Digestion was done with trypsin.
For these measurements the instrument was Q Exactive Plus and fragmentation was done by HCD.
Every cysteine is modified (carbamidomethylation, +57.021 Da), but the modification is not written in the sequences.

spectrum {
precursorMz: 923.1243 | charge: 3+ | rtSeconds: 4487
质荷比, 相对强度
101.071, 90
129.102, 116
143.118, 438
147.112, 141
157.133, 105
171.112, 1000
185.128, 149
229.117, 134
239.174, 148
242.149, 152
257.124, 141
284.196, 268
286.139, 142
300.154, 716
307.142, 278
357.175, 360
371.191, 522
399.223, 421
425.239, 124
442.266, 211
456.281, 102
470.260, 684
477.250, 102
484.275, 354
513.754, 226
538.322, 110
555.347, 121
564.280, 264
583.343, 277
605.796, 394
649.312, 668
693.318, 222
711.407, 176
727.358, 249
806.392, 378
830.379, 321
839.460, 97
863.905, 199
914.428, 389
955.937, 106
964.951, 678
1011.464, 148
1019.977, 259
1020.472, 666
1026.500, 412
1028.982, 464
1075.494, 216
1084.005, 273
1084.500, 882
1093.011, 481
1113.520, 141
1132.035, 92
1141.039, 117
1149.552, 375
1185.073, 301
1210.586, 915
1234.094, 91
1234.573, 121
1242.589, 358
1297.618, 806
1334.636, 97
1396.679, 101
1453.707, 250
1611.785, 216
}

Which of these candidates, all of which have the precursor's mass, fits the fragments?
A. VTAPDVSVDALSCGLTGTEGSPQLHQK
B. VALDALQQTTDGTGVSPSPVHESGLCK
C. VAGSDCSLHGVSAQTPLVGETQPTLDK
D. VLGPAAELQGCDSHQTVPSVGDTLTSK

B fits best. For the b and y ions, the match counts are 3 for A, 33 for B, 3 for C and 2 for D.

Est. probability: 99%
Matched peaks:
147.112,y1
307.142,y2
477.250,y4
564.280,y5
693.318,y6
830.379,y7
1026.500,y9
513.754,y9(2+)
1210.586,y11
605.796,y11(2+)
1297.618,y12
649.312,y12(2+)
1396.679,y13
1453.707,y14
727.358,y14(2+)
1611.785,y16
806.392,y16(2+)
863.905,y17(2+)
914.428,y18(2+)
964.951,y19(2+)
1028.982,y20(2+)
1093.011,y21(2+)
1149.552,y22(2+)
1185.073,y23(2+)
1242.589,y24(2+)
1334.636,y26(2+)
171.112,b2
284.196,b3
399.223,b4
470.260,b5
583.343,b6
711.407,b7
839.460,b8
129.102,y1-H2O
1019.977,y20-H2O(2+)
1020.472,y20-NH3(2+)
1084.005,y21-H2O(2+)
1084.500,y21-NH3(2+)
1141.039,y22-NH3(2+)
143.118,a2
442.266,a5
555.347,a6
157.133,internal-AL-CO
185.128,internal-AL
229.117,internal-LD
242.149,internal-LQ
257.124,internal-QQ
300.154,internal-ALD
371.191,internal-ALDA
101.071,imm Q